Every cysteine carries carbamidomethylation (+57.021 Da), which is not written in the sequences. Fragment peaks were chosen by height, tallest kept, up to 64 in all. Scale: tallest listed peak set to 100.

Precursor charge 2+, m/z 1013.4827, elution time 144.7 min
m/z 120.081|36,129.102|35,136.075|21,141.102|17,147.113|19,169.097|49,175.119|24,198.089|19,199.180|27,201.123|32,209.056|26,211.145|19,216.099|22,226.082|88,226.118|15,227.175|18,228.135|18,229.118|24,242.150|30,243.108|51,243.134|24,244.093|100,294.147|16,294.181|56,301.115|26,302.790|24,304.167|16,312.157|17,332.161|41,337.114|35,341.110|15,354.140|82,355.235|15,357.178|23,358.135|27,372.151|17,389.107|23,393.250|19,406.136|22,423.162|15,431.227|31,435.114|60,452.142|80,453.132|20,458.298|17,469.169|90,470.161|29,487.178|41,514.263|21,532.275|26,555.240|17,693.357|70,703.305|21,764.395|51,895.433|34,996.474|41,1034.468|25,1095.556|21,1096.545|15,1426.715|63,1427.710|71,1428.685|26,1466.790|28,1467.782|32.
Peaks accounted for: 147.113 y_1+ +K | 294.181 y_2+ +F | 393.250 y_3+ +V | 693.357 y_6+ +GNE | 764.395 y_7+ +A | 895.433 y_8+ +M | 996.474 y_9+ +T | 1095.556 y_10+ +V | 1426.715 y_13+ +PAY | 244.093 b_2+ +EN | 372.151 b_3+ +Q | 487.178 b_4+ +D | 129.102 y_1-H2O+ | 226.082 b_2-H2O+ | 354.140 b_3-H2O+ | 469.169 b_4-H2O+ | 216.099 a_2+ | 141.102 PA-CO internal | 169.097 PA internal | 201.123 VT internal | 211.145 LP internal | 229.118 DL internal | 243.108 NQ internal | 301.115 GNE internal | 332.161 PAY internal | 357.178 QDL internal | 358.135 NQD internal | 431.227 PAYV internal | 532.275 PAYVT internal | 120.081 immonium F | 136.075 immonium Y | 1427.710 y_13+ isotope
Best match: ENQDLPAYVTMAGNEVFK (prob. 0.99)
Mods: none; Molecular formula: C89H136N22O30S; Precursor mass error: -0.2 ppm; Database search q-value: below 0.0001; Protein match: Beta-ketoacyl-[acyl-carrier-protein] synthase III (fabH, B4ETC7); Order taken from the database: E1-N2, P6-Y8, G13-E15

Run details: The study's record names Candida albicans and Proteus mirabilis HI4320. Conditions of this sample: strain: HI4320; medium: KBM cell culture medium; treatment: none (unconditioned medium); time: 5 h. Digestion was done with trypsin. Measurements were performed with Q Exactive HF as the instrument.